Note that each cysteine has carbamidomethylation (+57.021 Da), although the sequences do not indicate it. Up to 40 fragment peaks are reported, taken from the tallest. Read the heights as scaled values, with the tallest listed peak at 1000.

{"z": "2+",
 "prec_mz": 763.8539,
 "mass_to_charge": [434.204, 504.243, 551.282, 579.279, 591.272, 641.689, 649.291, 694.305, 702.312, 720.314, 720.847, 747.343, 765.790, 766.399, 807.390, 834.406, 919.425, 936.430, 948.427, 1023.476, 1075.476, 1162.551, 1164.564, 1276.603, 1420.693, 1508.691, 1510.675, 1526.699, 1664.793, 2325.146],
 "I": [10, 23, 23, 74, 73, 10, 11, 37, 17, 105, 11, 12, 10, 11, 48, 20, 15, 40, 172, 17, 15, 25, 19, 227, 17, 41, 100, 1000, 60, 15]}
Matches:
1) SYNK[+86.0368]DLESAEER: 90%
Formula: C63H99N17O27
Precursor error: +2.4 ppm
Bond coverage: 7 of 11
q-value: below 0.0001
Source protein: 26S proteasome non-ATPase regulatory subunit 3 (Psmd3, P14685)
Location: 496-507
Taxon: Mus musculus
Ion assignments:
504.243  y4
551.282  a4
579.279  b4
591.272  y5
694.305  b5
702.312  y6-H2O
720.314  y6
807.390  b6
936.430  b7
948.427  y8
1023.476  b8
1162.551  y9
1276.603  y10
1526.699  parent

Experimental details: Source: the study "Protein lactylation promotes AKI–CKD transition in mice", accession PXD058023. Sample origin: Mus musculus. Experimental condition: material: kidney. The protein sample was treated with trypsin for digestion. Instrument = timsTOF Pro. The peak lists were processed by MaxQuant, which moves fragments of known charge to their 1+ m/z.